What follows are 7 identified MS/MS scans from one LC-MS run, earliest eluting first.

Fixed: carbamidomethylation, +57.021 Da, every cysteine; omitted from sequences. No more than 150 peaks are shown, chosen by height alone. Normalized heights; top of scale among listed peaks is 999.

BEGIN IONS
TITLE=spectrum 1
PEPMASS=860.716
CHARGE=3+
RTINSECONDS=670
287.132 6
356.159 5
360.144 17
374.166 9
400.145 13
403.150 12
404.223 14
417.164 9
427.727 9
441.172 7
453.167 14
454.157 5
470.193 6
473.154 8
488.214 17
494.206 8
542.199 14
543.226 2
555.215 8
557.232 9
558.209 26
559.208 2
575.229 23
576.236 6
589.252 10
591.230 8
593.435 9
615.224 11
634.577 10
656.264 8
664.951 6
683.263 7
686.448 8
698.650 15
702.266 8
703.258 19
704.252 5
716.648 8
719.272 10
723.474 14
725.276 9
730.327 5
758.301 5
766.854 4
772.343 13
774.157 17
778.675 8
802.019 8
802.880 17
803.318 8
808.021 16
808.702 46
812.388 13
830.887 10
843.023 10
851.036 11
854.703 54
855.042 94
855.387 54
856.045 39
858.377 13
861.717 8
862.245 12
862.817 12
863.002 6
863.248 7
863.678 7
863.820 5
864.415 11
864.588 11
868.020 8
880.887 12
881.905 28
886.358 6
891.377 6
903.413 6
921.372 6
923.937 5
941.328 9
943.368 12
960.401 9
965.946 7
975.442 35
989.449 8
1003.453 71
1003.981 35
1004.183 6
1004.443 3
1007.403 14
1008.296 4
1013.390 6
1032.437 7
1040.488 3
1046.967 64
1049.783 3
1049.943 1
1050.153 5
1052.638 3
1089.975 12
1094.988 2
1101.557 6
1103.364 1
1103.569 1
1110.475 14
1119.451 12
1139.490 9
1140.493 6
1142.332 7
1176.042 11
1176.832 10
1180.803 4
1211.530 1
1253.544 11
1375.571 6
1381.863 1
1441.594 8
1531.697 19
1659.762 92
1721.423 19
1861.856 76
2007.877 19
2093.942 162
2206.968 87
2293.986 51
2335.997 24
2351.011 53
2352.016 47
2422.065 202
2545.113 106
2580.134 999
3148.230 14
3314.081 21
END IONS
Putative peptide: SAAGSNSGSTTGASSNTSSSSRAYAASR
Posterior probability: 90%
Next best: none
Elemental formula: C98H162N36O46
Ion assignments: 2580.134: parent; 2422.065: y(26); 855.042: parent-NH3^3+; 1659.762: y(17); 2206.968: y(23); 1861.856: y(19); 1003.453: y(21)^2+; 1046.967: y(22)^2+; 854.703: parent-H2O^3+; 2351.011: y(25); 2293.986: y(24); 2352.016: y(25) M+1; 558.209: b(7)-NH3; 575.229: b(7); 1531.697: y(15); 488.214: b(6); 808.021: y(26)^3+; 404.223: y(4); 1119.451: b(14)-NH3; 1176.042: y(25)^2+; 864.415: y(8)-NH3; 615.224: b(8)-NH3; 374.166: b(5); 960.401: b(12)-H2O; 557.232: b(7)-H2O; 803.318: b(10)-NH3; 702.266: b(9)-NH3; 965.946: y(20)-H2O^2+; 921.372: b(11); 287.132: b(4); 470.193: b(6)-H2O; 576.236: b(7) M+1; 356.159: b(5)-H2O; 559.208: b(7)-NH3 M+1; 1094.988: y(23)-H2O^2+; 1211.530: y(26)^2+

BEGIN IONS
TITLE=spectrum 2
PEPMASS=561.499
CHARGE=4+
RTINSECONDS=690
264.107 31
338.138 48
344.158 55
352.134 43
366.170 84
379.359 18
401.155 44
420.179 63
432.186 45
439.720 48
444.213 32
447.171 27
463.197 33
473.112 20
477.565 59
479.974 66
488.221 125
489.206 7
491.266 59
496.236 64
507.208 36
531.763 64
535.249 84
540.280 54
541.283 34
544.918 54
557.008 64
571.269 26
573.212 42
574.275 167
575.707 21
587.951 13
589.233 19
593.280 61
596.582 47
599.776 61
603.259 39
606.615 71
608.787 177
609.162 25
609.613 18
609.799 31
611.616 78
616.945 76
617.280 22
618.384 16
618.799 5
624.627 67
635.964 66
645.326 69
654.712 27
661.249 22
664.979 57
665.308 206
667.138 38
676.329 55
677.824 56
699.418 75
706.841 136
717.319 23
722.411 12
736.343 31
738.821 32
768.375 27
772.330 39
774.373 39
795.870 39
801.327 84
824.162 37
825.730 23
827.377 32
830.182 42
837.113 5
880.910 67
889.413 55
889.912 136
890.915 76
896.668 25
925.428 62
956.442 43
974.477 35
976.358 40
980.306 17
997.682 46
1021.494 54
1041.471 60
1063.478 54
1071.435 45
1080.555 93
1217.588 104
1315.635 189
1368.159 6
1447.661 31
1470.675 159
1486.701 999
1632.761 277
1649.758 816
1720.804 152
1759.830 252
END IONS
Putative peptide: SYSGAGAYGNVHSNSGSRSAASR
Posterior probability: 90%
Next best: none
Elemental formula: C90H139N33O35
Ion assignments: 1486.701: y(15); 1649.758: y(16); 1632.761: y(16)-NH3; 1759.830: y(18)-H2O; 1315.635: y(13); 608.787: y(12)^2+; 574.275: y(17)^3+; 1720.804: y(17); 706.841: y(14)-NH3^2+; 488.221: y(10)-NH3^2+; 880.910: y(18)-NH3^2+; 635.964: y(20)^3+; 496.236: y(15)^3+; 557.008: parent-H2O^4+; 599.776: y(12)-H2O^2+; 593.280: y(18)^3+; 664.979: y(21)^3+; 889.413: y(18)^2+; 439.720: y(9)^2+; 338.138: b(3); 774.373: y(8)-NH3; 974.477: y(10)-H2O

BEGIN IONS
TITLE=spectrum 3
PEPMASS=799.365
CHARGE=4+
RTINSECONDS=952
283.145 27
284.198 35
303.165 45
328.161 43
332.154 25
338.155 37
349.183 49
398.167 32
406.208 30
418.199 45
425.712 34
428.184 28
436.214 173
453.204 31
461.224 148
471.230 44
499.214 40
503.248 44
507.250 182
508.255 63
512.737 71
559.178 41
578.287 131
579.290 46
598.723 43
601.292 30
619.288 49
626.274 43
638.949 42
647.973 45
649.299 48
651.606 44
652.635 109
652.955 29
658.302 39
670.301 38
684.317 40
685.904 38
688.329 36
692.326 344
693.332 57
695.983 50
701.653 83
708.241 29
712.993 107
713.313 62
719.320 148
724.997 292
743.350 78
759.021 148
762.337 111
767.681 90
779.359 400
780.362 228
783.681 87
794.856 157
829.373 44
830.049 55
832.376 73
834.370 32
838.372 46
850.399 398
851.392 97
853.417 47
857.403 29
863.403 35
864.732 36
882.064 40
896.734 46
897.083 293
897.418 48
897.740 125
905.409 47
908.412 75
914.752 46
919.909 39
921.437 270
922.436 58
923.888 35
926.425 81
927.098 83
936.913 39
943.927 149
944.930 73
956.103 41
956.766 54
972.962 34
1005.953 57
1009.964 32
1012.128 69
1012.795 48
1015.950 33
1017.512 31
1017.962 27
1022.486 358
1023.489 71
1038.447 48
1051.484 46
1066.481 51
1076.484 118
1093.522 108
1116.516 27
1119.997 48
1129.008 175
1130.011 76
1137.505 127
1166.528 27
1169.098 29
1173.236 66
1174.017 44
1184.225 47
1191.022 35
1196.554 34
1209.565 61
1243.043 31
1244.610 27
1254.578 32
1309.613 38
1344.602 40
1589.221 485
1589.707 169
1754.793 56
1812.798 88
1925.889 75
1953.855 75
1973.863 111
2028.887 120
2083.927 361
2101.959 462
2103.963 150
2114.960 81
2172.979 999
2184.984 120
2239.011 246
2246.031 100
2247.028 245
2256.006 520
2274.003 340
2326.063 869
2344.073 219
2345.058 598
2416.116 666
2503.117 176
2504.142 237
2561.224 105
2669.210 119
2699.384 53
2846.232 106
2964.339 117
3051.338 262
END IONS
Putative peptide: AASTSGASSSSRSNSRAYSASQATAASNAASSSR
Posterior probability: 90%
Next best: none
Elemental formula: C122H204N46O55
Ion assignments: 2172.979: b(23); 2416.116: b(26); 2345.058: b(25); 2256.006: b(24)-H2O; 2101.959: b(22); 779.359: y(8); 850.399: y(9); 2083.927: b(22)-H2O; 1022.486: y(11); 692.326: y(7); 2274.003: b(24); 724.997: b(23)^3+; 921.437: y(10); 2247.028: a(24) M+1; 780.362: y(8) M+1; 507.250: y(5); 2503.117: b(27); 1129.008: b(24)-NH3^2+; 436.214: y(4); 794.856: parent-H2O^4+; 943.927: b(20)^2+; 461.224: y(10)^2+; 578.287: y(6); 1137.505: b(13); 1076.484: y(12)-NH3; 1973.863: b(21); 762.337: y(8)-NH3; 1093.522: y(12); 2846.232: b(31); 2246.031: a(24); 926.425: y(29)^3+; 1925.889: y(20)-H2O; 908.412: b(19)^2+; 832.376: y(9)-H2O; 1023.489: y(11) M+1; 508.255: y(5) M+1; 922.436: y(10) M+1; 693.332: y(7) M+1; 349.183: y(3); 1051.484: b(22)^2+; 579.290: y(6) M+1; 896.734: b(29)^3+; 418.199: b(5); 626.274: b(14)^2+; 1344.602: b(29)^2+; 338.155: y(7)-NH3^2+; 1243.043: b(27)-H2O^2+; 332.154: y(3)-NH3

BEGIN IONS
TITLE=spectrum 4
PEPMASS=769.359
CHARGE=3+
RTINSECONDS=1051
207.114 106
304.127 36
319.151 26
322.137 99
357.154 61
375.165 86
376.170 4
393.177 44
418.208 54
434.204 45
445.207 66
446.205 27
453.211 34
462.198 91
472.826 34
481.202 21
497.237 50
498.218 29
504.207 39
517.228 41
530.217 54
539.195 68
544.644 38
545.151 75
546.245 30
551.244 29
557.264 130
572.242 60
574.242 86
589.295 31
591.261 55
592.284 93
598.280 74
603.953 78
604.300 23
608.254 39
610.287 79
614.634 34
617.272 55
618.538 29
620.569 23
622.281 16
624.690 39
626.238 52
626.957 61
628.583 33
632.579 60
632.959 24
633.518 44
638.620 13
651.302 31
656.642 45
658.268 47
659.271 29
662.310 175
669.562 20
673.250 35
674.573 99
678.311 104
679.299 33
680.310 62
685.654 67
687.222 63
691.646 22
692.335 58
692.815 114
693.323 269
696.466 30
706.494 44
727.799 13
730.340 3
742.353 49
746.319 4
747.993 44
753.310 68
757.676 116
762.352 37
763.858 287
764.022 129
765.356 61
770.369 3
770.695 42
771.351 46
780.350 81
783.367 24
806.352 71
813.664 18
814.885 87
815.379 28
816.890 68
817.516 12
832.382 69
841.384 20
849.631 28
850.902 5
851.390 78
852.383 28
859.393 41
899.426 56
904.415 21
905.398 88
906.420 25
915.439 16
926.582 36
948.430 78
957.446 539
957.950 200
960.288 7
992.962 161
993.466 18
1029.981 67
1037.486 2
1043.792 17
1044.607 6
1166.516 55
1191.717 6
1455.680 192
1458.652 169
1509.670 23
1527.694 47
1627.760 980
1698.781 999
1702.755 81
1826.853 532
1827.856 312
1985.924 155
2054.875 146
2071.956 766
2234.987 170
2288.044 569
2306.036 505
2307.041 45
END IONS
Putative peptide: AYSASQATAASNAASSSRSTSSSR
Posterior probability: 90%
Next best: none
Elemental formula: C89H148N32O40
Ion assignments: 1698.781: y(18); 1627.760: y(17); 2071.956: y(22); 957.446: y(20)^2+; 1826.853: y(19); 1827.856: y(19) M+1; 763.858: y(16)^2+; 957.950: y(20)^2+ M+1; 1455.680: y(15); 662.310: y(21)^3+; 2234.987: y(23); 992.962: y(21)^2+; 692.815: y(14)^2+; 207.114: a(2); 322.137: b(3); 592.284: y(12)^2+; 462.198: b(5)-H2O; 905.398: b(10)-NH3; 375.165: b(4)-H2O; 780.350: b(8); 851.390: b(9); 948.430: y(20)-H2O^2+; 1166.516: y(12)-NH3; 418.208: y(4)-H2O; 393.177: b(4); 608.254: b(6); 762.352: b(8)-H2O; 304.127: b(3)-H2O; 679.299: b(7); 1509.670: y(16)-NH3; 904.415: b(10)-H2O; 841.384: y(18)-NH3^2+; 993.466: y(21)^2+ M+1; 376.170: b(4)-H2O M+1

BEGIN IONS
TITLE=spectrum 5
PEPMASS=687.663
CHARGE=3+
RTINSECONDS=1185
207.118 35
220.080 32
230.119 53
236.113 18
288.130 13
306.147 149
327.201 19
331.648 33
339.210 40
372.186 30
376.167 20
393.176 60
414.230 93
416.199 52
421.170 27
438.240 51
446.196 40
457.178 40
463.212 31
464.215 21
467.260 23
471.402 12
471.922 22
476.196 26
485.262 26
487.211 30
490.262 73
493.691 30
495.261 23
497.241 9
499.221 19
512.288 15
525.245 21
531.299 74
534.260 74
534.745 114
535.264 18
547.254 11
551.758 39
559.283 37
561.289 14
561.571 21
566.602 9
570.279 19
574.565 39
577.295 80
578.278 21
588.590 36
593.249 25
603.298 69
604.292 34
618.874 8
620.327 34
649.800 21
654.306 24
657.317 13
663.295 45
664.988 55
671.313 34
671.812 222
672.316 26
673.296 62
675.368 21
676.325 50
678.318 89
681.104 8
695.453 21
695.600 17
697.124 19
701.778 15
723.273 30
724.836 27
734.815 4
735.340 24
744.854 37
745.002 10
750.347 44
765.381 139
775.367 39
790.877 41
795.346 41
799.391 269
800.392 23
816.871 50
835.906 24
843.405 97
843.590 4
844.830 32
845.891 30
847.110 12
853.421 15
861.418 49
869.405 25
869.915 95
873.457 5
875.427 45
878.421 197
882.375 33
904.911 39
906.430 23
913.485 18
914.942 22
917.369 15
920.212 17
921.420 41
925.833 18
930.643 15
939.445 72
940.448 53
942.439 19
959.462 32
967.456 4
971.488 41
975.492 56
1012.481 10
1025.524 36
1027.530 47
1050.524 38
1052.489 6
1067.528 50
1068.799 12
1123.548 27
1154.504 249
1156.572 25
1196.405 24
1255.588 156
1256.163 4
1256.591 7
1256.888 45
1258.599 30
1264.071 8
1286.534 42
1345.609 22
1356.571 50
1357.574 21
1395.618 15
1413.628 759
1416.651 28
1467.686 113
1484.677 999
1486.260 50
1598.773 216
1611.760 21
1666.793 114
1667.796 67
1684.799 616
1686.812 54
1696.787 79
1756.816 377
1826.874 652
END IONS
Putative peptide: AYAASLAASTSGASSSSRSNSK
Posterior probability: 90%
Next best: none
Elemental formula: C82H137N27O35
Ion assignments: 1484.677: y(16); 1826.874: y(20); 1684.799: y(18); 799.391: y(17)^2+; 671.812: y(14)^2+; 878.421: y(19)^2+; 1255.588: y(13); 306.147: b(3); 765.381: y(7); 1666.793: y(18)-H2O; 869.915: y(19)-NH3^2+; 577.295: b(6); 1696.787: b(19)-NH3; 534.260: y(11)^2+; 939.445: y(9); 1667.796: y(18)-H2O M+1; 393.176: int(YAAS); 940.448: y(9) M+1; 663.295: y(14)-NH3^2+; 790.877: y(17)-NH3^2+; 921.420: y(9)-H2O; 446.196: b(5)-H2O; 559.283: b(6)-H2O; 672.316: y(14)^2+ M+1; 869.405: y(19)-H2O^2+; 525.245: y(11)-H2O^2+; 1395.618: y(15)-H2O; 288.130: b(3)-H2O; 1256.591: y(13) M+1

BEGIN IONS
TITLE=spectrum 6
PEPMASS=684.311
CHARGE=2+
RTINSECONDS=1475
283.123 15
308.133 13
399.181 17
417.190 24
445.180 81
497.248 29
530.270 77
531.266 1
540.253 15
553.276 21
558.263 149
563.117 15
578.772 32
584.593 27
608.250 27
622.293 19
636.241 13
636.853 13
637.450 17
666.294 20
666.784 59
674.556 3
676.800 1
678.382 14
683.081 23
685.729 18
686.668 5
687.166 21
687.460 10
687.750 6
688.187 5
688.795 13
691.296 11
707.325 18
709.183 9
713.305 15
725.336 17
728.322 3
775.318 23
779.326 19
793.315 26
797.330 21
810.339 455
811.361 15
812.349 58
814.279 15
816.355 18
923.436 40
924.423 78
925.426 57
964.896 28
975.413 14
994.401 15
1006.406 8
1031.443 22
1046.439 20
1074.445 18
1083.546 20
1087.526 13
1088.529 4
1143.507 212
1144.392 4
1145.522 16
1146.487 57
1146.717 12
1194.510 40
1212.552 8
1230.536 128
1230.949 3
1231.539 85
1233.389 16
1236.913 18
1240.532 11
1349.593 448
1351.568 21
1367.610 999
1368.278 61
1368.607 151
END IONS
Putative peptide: HSGYLPCGTGYR
Posterior probability: 99%
Next best: none
Elemental formula: C59H86N18O18S
Ion assignments: 1367.610: parent; 810.339: y(7); 1143.507: y(10); 1368.607: parent M+1; 558.263: b(5); 1230.536: y(11); 1231.539: y(11) M+1; 445.180: b(4); 530.270: a(5); 923.436: y(8); 793.315: y(7)-NH3; 797.330: b(7)-H2O; 553.276: y(5); 399.181: b(7)-H2O^2+; 540.253: b(5)-H2O; 713.305: y(6); 1212.552: y(11)-H2O

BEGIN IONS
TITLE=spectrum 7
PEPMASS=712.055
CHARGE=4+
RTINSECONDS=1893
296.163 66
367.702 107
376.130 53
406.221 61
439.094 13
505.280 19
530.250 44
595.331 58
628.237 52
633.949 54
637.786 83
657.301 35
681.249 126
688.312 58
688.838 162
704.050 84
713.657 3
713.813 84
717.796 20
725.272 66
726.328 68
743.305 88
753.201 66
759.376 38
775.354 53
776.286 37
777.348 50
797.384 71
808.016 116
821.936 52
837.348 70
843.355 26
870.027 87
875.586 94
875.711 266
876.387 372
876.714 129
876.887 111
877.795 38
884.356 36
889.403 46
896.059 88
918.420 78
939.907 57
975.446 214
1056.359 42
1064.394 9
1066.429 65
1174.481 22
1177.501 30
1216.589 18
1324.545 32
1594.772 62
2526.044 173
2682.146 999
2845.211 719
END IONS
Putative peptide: YGVGRSPCGCCSQCLKGPNETCGLK
Posterior probability: 90%
Next best: none
Elemental formula: C113H185N37O39S5
Ion assignments: 2682.146: y(24); 2845.211: parent; 876.387: y(15)^2+; 875.711: y(23)^3+; 975.446: y(9); 2526.044: y(22); 688.838: y(12)^2+; 876.887: y(15)^2+ M+1; 918.420: y(8)

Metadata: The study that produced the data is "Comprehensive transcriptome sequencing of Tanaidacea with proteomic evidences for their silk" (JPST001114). The sample was taken from Zeuxo ezoensis. The proteins were cleaved with trypsin. Data were collected on timsTOF Pro.